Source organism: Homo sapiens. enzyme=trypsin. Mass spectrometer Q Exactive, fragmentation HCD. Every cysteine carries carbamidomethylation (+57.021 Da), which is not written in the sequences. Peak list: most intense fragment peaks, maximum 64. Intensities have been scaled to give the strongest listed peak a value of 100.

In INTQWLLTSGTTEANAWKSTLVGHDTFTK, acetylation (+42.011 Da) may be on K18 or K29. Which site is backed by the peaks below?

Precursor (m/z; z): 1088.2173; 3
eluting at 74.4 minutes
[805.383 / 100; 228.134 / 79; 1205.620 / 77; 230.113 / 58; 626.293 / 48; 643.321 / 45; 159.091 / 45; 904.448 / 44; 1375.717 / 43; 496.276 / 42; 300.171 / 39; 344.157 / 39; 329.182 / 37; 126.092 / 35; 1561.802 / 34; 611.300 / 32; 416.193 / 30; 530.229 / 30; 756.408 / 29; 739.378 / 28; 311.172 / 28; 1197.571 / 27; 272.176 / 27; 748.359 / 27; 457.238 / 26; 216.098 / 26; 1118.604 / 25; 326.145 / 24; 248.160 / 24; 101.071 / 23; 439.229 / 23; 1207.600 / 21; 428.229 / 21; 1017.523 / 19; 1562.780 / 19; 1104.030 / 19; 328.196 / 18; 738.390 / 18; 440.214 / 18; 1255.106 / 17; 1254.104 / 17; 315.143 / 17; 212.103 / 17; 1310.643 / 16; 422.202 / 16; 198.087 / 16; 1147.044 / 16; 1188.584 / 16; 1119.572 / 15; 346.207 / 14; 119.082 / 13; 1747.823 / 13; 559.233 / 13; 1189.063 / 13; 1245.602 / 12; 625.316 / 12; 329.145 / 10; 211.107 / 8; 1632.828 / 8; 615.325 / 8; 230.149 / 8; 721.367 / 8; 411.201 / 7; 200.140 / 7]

The modification sits at K18, so the peptide is INTQWLLTSGTTEANAWK(ac)STLVGHDTFTK. Fits K18, not K29: y7 at 805.383, y8 at 904.448 and y11 at 1205.620.

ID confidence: 90%
Peak identities: 248.160 = y2; 496.276 = y4; 611.300 = y5; 748.359 = y6; 805.383 = y7; 904.448 = y8; 1017.523 = y9; 1118.604 = y10; 1205.620 = y11; 1375.717 = y12; 1561.802 = y13; 1632.828 = y14; 1147.044 = y21++; 1197.571 = y22++; 1254.104 = y23++; 1310.643 = y24++; 228.134 = b2; 329.182 = b3; 457.238 = b4; 643.321 = b5; 756.408 = b6; 230.149 = y2-H2O; 1188.584 = y11-NH3; 1189.063 = y22-NH3++; 1245.602 = y23-NH3++; 211.107 = b2-NH3; 311.172 = b3-H2O; 439.229 = b4-H2O; 440.214 = b4-NH3; 625.316 = b5-H2O; 626.293 = b5-NH3; 738.390 = b6-H2O; 739.378 = b6-NH3; 200.140 = a2; 615.325 = a5; 198.087 = int(NT-H2O); 212.103 = int(TQ-H2O); 216.098 = int(NT); 230.113 = int(TQ); 272.176 = int(WL-CO); 300.171 = int(WL); 315.143 = int(QW); 326.145 = int(NTQ-H2O); 344.157 = int(NTQ); 416.193 = int(TQW); 428.229 = int(QWL); 101.071 = imm. Q; 126.092 = imm. K(ac)-NH3; 159.091 = imm. W